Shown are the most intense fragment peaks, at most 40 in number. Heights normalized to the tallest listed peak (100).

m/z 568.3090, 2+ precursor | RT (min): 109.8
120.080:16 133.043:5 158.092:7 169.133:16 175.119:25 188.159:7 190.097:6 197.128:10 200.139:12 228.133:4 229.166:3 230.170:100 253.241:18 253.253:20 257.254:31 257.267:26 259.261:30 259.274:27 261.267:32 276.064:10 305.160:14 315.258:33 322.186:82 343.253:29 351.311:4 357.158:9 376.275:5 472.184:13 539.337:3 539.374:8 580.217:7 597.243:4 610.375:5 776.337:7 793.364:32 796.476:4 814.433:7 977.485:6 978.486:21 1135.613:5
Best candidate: (tmt)-IPVC(cam)DFR
Certainty: almost certain
Alternative assignments: none
Modifications: a TMT 6/10/11-plex tag on the N-terminus and carbamidomethylation on C4 | Theoretical neutral mass: 1134.6059 Da | Error: -2.1 ppm | Share of listed intensity explained: 58% | Bond coverage: 4 of 6 | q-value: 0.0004
Matched peaks: 120.080 = immonium F, 133.043 = immonium C(cam), 158.092 = y1-NH3, 175.119 = y1, 230.170 = whole tag, 305.160 = y2-NH3, 315.258 = a1, 322.186 = y2, 343.253 = b1, 357.158 = int. PVC(cam), 472.184 = int. PVC(cam)D, 539.374 = b3, 580.217 = y4-NH3, 597.243 = y4, 776.337 = y6-NH3, 793.364 = y6, 814.433 = b5, 1135.613 = precursor

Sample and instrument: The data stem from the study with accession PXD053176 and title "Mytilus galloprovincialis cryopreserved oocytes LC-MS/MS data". Organism: Mytilus galloprovincialis. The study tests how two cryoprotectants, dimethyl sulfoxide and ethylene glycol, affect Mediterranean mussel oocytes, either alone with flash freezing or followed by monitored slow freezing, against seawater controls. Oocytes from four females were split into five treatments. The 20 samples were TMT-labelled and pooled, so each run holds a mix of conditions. The sample: material: oocytes; multiplexed conditions: seawater control, DMSO 1.5 M, ethylene glycol 1.5 M, each cryoprotectant with flash freezing or monitored slow freezing; fraction: 5. Proteolytic enzyme: trypsin. The peptides were measured on LTQ Orbitrap Elite.